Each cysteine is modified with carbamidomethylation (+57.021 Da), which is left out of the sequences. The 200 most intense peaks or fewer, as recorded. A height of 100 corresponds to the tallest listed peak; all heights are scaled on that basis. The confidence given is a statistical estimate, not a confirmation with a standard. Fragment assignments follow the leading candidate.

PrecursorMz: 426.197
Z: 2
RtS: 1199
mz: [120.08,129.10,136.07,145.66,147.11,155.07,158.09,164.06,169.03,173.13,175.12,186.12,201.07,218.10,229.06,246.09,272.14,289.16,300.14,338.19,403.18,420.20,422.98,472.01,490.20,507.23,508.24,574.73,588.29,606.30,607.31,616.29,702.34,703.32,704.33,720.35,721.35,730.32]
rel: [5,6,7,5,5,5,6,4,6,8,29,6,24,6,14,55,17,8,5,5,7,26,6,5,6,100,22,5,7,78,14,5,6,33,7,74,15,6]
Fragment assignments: 158.09 y1-NH3, 175.12 y1, 218.10 a2, 229.06 b2-NH3, 246.09 b2, 272.14 y2-NH3, 289.16 y2, 403.18 y3-NH3, 420.20 y3, 490.20 y4-NH3, 507.23 y4, 508.24 y4 13C, 588.29 y5-H2O, 606.30 y5, 607.31 y5 13C, 702.34 y6-H2O, 703.32 y6-NH3, 704.33 y6-NH3 13C, 720.35 y6, 721.35 y6 13C
Matches:
1. MNVSMNR - secure
Chemical formula: C32H58N12O11S2; Monoisotopic mass: 850.3789 Da; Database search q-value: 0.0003; Precursor neutral mass: 850.379 Da; Residues the ladder does not order: none

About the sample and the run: The sample was digested using trypsin. Instrument and fragmentation method: Q Exactive HF, HCD.